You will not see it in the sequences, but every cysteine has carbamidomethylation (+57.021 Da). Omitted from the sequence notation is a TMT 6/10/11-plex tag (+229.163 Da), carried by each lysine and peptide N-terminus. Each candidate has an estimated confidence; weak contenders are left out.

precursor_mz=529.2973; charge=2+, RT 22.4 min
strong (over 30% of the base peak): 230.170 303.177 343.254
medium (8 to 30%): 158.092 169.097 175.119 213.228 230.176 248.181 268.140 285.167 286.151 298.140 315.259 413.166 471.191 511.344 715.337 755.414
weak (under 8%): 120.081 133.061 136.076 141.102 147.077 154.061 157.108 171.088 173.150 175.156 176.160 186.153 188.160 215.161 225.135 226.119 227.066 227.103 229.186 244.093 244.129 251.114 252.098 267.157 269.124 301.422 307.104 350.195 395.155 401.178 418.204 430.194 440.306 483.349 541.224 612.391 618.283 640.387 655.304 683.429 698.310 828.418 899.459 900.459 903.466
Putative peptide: LPAEN(+0.98)QR, 99%
Modifications: deamidation on N5
Elemental formula: C42[13C]4H77N12[15N]O15
Calculated mass: 1056.5767 Da
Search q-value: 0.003
Organism: Mus musculus
Neutral mass: 1056.580 Da
Fragment annotation: 175.119 y1, 303.177 y2, 418.204 y3, 618.283 y5, 715.337 y6, 343.254 b1, 440.306 b2, 511.344 b3, 640.387 b4, 755.414 b5, 157.108 y1-H2O, 158.092 y1-NH3, 285.167 y2-H2O, 286.151 y2-NH3, 401.178 y3-NH3, 698.310 y6-NH3, 315.259 a1, 483.349 a3, 612.391 a4, 141.102 internal PA-CO, 169.097 internal PA, 244.093 internal N(+0.98)Q, 298.140 internal PAE, 413.166 internal PAEN(+0.98), 541.224 internal PAEN(+0.98)Q, 230.170 tag ion

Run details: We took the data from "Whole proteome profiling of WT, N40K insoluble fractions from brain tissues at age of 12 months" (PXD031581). Sampled organism(s): Mus musculus. Experimental condition: run type: fraction series; material: hippocampus; time: 12 months of age; extract: RIPA-insoluble fraction (8 M urea, 2% SDS); tmt mix: wild type and N40K transgenic; fraction: 30. The protease used was trypsin. Peptides were fragmented with HCD and the spectra were recorded on Q Exactive HF.